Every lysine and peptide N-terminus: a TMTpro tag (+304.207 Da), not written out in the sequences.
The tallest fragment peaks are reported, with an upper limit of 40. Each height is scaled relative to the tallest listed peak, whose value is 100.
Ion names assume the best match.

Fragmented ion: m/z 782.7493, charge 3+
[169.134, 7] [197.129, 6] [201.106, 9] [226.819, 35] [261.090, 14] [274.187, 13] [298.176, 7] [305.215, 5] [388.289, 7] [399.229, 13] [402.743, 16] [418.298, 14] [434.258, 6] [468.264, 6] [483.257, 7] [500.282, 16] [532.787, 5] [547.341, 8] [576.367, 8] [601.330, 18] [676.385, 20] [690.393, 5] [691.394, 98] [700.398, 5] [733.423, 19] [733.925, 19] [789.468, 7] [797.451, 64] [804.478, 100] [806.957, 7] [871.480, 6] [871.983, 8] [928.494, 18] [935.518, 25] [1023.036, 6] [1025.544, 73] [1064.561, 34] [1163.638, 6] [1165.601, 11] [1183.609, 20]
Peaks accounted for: {"internal PV-CO": 169.134, "internal PV": 197.129, "internal ME": 261.090, "y2": 274.187, "internal PVT": 298.176, "intact tag": 305.215, "y7(2+)": 399.229, "b1": 418.298, "y4-NH3": 483.257, "y4": 500.282, "b3": 576.367, "y5": 601.330, "b4": 691.394, "y6": 700.398, "y7": 797.451, "b5": 804.478, "y8": 928.494, "b6": 935.518, "y9": 1025.544, "b7": 1064.561, "b8": 1163.638, "y11-H2O": 1165.601, "y11": 1183.609}
Peptide candidates:
1) ISADIMEVGTPMPVTPEVR (0.99)
Chemical formula: C96[13C]7H173N23[15N]2O32S2
Theoretical neutral mass: 2345.2295 Da
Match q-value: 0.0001
From protein: Maltose/maltodextrin transport permease homologue (malF, Q6MNM0)
Protein positions: 348-366
Species: Bdellovibrio bacteriovorus
Neutral mass: 2345.226 Da

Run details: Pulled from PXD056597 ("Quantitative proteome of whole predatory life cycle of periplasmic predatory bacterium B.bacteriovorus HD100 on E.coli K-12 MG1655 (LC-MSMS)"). Species: Bdellovibrio bacteriovorus HD100. Sample conditions: strain: HD100 and K-12 MG1655; material: cell pellet; genotype: wild type; medium: Ca/HEPES buffer. The peptides result from digestion with trypsin. Spectra from Orbitrap Fusion Lumos.